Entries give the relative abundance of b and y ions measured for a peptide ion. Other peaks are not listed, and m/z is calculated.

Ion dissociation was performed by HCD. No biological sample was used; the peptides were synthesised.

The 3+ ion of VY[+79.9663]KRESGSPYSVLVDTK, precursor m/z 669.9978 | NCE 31
147.113 22 y1
248.160 100 y2
343.105 20 b2
363.187 22 y3
462.256 22 y4
494.218 41 b8^2
511.282 44 y9^2
542.745 21 b9^2
575.340 44 y5
624.276 34 b10^2
667.792 22 b11^2
674.408 23 y6
717.327 37 b12^2
761.440 82 y7
769.396 6 y14^2
773.869 26 b13^2
823.403 9 b14^2
833.444 24 y15^2
880.916 60 b15^2
900.398 7 b7
924.504 31 y8
954.959 8 y16^2
987.430 28 b8
1021.556 34 y9
1247.546 3 b10

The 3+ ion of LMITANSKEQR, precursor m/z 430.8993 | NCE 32
175.119 23 y1
245.132 35 b2
280.661 2 y4^2
303.178 43 y2
324.177 10 y5^2
381.199 35 y6^2
416.717 48 y7^2
430.239 3 b8^2
432.220 25 y3
467.241 100 y8^2
523.783 39 y9^2
560.315 22 y4
589.303 9 y10^2
647.347 39 y5
761.390 49 y6
832.427 54 y7
933.475 54 y8
1046.559 2 y9

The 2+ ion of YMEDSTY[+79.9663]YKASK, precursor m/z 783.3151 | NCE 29
147.113 11 y1
234.145 22 y2
295.111 58 b2
305.182 20 y3
424.154 21 b3
433.277 7 y4
514.228 7 y8^2
539.181 9 b4
596.340 27 y5
636.263 39 y10^2
701.783 49 y11^2
839.370 27 y6
940.418 31 y7
1027.450 68 y8
1142.477 100 y9
1271.519 83 y10

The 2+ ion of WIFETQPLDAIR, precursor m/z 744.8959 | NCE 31
175.119 11 y1
288.203 4 y2
300.171 30 b2
359.240 21 y3
447.239 6 b3
474.267 4 y4
576.282 4 b4
684.404 78 y6
812.462 18 y7
913.510 41 y8
1042.553 29 y9
1189.621 100 y10
1302.705 10 y11

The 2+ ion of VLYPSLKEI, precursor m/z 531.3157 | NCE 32
132.102 5 y1
213.160 98 b2
343.708 46 y6^2
376.223 5 b3
389.239 27 y3
425.239 18 y7^2
502.324 11 y4
589.356 26 y5
686.408 100 y6
849.472 41 y7
930.529 2 b8
962.556 3 y8

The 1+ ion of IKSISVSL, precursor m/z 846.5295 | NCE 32
219.134 26 y2
242.186 64 b2
318.202 9 y3
329.218 69 b3
405.234 16 y4
442.302 25 b4
518.318 7 y5
529.334 34 b5
605.350 10 y6
628.403 100 b6
715.435 29 b7
733.445 19 y7

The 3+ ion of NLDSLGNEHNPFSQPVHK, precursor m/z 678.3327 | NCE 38
147.113 22 y1
228.134 57 b2
284.172 100 y2
343.161 14 b3
383.240 9 y3
430.193 4 b4
480.293 88 y4
595.807 4 y10^2
695.383 24 y6
745.860 4 y13^2
802.402 3 y14^2
842.452 10 y7
845.918 10 y15^2
903.432 10 y16^2
939.505 88 y8
1053.548 23 y9
1190.607 10 y10